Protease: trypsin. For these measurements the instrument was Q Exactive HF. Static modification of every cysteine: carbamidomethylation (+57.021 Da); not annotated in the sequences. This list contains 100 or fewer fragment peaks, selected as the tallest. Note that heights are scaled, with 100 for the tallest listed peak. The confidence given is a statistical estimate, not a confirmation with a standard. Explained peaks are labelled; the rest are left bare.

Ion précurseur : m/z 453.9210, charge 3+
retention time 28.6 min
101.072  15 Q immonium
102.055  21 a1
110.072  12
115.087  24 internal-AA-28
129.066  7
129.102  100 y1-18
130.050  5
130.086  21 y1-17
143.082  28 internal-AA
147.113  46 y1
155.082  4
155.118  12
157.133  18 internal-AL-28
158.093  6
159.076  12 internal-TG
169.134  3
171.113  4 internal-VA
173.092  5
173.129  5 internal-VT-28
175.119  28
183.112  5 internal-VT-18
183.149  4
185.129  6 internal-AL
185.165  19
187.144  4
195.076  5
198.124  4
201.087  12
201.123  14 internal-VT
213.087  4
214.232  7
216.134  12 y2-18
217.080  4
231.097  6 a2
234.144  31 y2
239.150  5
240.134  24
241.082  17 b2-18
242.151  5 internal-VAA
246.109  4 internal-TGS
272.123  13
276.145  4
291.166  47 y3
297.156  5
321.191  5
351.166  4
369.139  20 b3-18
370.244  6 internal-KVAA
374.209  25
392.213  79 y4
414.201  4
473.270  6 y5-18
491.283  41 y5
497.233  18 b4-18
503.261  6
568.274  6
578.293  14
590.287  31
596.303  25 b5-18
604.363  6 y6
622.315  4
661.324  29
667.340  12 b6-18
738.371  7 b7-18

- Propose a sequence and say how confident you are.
  1. EEQKVAALVTGSK, secure

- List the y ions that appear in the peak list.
  y1, y2, y3, y4, y5 and y6.